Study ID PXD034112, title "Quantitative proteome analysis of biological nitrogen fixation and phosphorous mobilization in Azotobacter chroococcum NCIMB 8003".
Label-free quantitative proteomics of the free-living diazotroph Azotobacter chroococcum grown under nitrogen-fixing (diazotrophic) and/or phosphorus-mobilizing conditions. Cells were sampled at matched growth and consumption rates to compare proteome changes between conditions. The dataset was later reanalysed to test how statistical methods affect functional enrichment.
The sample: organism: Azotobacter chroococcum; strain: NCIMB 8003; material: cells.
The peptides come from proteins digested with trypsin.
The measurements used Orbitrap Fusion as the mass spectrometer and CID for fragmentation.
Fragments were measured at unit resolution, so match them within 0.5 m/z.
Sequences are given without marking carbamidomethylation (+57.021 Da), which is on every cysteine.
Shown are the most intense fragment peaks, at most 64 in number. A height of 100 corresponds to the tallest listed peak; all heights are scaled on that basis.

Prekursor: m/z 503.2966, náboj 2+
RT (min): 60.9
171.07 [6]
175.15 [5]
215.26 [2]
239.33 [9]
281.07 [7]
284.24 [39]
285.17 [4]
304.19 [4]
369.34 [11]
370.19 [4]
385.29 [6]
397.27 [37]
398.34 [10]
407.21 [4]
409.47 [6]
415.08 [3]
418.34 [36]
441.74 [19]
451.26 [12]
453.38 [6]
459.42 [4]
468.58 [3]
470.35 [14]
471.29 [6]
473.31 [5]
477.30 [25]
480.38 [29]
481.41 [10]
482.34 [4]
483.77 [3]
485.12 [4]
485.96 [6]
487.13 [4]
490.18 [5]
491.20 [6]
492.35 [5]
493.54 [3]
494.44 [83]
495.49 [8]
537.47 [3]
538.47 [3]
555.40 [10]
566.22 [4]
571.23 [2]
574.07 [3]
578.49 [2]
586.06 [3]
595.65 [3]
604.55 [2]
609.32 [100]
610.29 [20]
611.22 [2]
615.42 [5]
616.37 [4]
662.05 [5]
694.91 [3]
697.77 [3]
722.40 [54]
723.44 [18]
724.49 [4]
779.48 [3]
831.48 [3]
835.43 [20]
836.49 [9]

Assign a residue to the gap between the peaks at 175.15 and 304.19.
The spacing of 129.04 matches glutamate (E), whose residue mass is 129.04.

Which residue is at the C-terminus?
Residue: arginine (R).

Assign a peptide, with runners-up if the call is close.
GLLLTGFER (prob. 99%)

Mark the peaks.
b2 at 171.07; y1 at 175.15; b3 at 284.24; y2 at 304.19; a4 at 369.34; b4 at 397.27; b4 isotope at 398.34; y7++ at 418.34; y3 at 451.26; a5 at 470.35; b5-H2O at 480.38; b5-H2O isotope at 481.41; y4-H2O at 490.18; y4-NH3 at 491.20; parent-H2O++ at 494.44; b6 at 555.40; y5 at 609.32; y5 isotope at 610.29; y6 at 722.40; y6 isotope at 723.44; b8 at 831.48; y7 at 835.43; y7 isotope at 836.49

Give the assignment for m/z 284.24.
m/z 284.24 = b3; the first 3 residues (GLL), charge 1+.

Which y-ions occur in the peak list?
y1, y2, y3, y5, y6 and y7.